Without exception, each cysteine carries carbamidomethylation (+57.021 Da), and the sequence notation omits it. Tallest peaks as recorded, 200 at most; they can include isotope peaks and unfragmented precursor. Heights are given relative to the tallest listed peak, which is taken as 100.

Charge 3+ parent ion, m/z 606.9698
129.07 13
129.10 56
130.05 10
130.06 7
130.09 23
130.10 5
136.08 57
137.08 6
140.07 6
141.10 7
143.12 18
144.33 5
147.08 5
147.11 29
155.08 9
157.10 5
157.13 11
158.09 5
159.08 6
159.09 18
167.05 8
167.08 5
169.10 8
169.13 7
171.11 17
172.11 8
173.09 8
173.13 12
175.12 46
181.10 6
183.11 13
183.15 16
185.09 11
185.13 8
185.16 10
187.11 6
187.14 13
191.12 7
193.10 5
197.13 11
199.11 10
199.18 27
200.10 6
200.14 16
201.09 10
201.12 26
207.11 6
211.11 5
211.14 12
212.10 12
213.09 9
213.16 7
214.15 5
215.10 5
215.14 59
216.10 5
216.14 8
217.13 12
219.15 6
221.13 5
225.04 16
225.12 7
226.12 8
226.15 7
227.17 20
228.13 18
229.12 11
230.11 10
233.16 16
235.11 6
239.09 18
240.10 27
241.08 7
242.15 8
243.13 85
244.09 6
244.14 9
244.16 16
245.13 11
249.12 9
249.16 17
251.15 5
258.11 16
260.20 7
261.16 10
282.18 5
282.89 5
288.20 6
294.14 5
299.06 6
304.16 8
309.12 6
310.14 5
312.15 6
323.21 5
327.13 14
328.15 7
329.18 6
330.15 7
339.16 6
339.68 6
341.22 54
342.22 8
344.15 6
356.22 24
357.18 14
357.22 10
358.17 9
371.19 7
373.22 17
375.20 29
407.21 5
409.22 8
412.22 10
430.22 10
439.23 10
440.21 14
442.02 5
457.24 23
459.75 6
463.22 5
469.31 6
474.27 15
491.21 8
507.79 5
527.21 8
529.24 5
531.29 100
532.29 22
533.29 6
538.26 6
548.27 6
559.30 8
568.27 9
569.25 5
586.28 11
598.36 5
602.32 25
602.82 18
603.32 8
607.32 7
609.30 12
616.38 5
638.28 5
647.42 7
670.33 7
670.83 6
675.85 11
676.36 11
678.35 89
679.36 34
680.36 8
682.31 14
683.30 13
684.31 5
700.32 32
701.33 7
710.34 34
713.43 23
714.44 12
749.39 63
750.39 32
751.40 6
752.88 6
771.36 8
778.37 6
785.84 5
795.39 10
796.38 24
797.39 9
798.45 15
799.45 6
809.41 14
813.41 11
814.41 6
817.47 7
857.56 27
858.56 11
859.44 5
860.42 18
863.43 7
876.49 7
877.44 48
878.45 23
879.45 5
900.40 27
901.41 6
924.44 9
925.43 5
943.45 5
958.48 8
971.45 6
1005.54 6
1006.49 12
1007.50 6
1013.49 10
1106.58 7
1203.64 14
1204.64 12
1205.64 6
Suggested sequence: QTNLENLEQAFGVAER
Probability correct: 0.99
Theoretical neutral mass: 1817.8908 Da | Explained intensity: 35% | Bond coverage: 14 of 15 | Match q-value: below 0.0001 | Source protein: Plectin b (LOC115567390, A0A671WSJ2) | Position in protein: 266-281 | Species: Sparus aurata | Observed mass: 1817.888 Da
Ions assigned:
158.09: y1-NH3
175.12: y1
212.10: b2-H2O
213.09: b2-NH3
228.13: internal-GVA
230.11: b2
304.16: y2
327.13: b3-NH3
329.18: internal-TNL
339.16: internal-NLE-H2O
339.68: y6²⁺
344.15: b3
357.18: internal-NLE
358.17: y3-NH3
371.19: internal-LEQ
375.20: y3
430.22: y8-H2O²⁺
439.23: y8²⁺
440.21: b4-NH3
457.24: b4
474.27: y4
531.29: y5
532.29: y5 M+1
533.29: y5 M+2
568.27: b5-H2O
569.25: b5-NH3
586.28: b5
678.35: y6
679.36: y6 M+1
680.36: y6 M+2
682.31: b6-H2O
683.30: b6-NH3
684.31: b6-NH3 M+1
700.32: b6
701.33: b6 M+1
749.39: y7
750.39: y7 M+1
751.40: y7 M+2
795.39: y14²⁺
796.38: b7-NH3
797.39: b7-NH3 M+1
813.41: b7
814.41: b7 M+1
859.44: y8-H2O
860.42: y8-NH3
877.44: y8
878.45: y8 M+1
879.45: y8 M+2
924.44: b8-H2O
925.43: b8-NH3
1006.49: y9
1007.50: y9 M+1

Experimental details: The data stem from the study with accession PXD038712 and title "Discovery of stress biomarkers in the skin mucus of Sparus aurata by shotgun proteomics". Sample species: Sparus aurata. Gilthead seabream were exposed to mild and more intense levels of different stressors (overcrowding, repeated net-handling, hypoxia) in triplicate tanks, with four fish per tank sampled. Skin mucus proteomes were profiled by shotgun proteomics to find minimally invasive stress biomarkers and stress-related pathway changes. Sample details: material: skin mucus; treatment: hypoxia. Peptides were generated by digestion with trypsin. The spectra were recorded on Q Exactive.